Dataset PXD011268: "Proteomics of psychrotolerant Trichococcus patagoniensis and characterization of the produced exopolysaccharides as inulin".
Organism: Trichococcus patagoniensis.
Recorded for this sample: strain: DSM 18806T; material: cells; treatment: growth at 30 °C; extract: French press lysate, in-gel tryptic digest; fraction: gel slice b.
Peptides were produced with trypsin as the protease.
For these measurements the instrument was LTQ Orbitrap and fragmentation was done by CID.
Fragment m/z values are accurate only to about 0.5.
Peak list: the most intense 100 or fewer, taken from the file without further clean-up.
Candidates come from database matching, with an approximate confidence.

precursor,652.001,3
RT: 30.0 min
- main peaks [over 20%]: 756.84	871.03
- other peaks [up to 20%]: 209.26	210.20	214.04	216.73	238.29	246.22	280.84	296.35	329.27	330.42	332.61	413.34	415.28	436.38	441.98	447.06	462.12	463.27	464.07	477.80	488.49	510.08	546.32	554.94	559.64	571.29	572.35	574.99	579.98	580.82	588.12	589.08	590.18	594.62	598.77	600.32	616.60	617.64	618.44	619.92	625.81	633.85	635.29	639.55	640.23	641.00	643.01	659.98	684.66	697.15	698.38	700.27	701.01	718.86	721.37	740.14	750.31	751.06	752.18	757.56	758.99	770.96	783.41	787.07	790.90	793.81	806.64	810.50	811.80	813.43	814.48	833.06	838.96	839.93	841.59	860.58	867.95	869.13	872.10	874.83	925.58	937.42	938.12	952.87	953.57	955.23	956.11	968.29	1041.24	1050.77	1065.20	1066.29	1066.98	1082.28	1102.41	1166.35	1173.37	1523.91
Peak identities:
  871.03 y15++
  756.84 y13++
  700.27 y12++ or y6-NH3
  813.43 y14++
  869.13 b15++
  641.00 y11-H2O++
Peptide call: NVDIITDEVTHVDREAK [90%]
PTMs: none | Calculated mass: 1952.9803 Da | Matched intensity: 47% | Source protein: NADH:ubiquinone reductase (non-electrogenic) (C8U37_11119, A0A2T5IJB6) | Protein positions: 75-91 | Taxon: Trichococcus patagoniensis | Precursor neutral mass: 1952.981 Da | Order not fixed by the main ion series: N1-V2, I5-E15, A16-K17